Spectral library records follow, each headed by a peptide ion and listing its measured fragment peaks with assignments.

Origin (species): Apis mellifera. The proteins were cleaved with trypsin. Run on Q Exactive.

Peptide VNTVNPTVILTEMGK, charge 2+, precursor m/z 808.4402
120.0802: 0.070
129.1022: 0.075 y1-H2O
130.0862: 0.048 y1-NH3
131.1174: 0.064
136.0649: 0.040
136.0755: 0.286
147.1127: 0.077 y1
169.0970: 0.067
169.1329: 0.047
173.1279: 0.050
175.1186: 0.054
186.1250: 0.034 a2
187.1436: 0.132
189.4810: 0.035
197.0916: 0.036 b2-NH3
197.1272: 0.062
200.7613: 0.410
201.1222: 0.056
214.1184: 0.233 b2
215.1383: 0.065
216.0977: 0.057
221.1272: 0.035
226.1184: 0.034
228.1324: 0.031
242.1490: 0.127
262.1387: 0.039
297.1230: 0.038
297.1546: 0.356 b3-H2O
315.1656: 0.300 b3
325.1867: 0.170
335.1758: 0.057 y3
343.1957: 0.043
344.1872: 0.034
367.1624: 0.045
383.2566: 0.041
394.2087: 0.046
396.2209: 0.049 y7++
411.2591: 0.058 internal PTVI
414.2305: 0.051 b4
444.2096: 0.038
449.2354: 0.053
478.7279: 0.041
510.2642: 0.056 b5-H2O
565.2610: 0.094 y5
567.3112: 0.054
678.3448: 0.188 y6
690.3644: 0.057
736.4177: 0.053
791.4237: 0.217 y7
843.4395: 0.048
862.3969: 0.046
915.4682: 0.512
982.9553: 0.055
1026.4379: 0.057
1029.5371: 0.111
1030.5251: 0.068
1070.5870: 0.053 y10-H2O
1088.6135: 0.491 y10
1089.5823: 0.245
1158.5750: 0.099
1202.6332: 0.365 y11
1271.6981: 0.079
1372.7145: 0.484
1615.8353: 1.000
Chance of being right: 0.99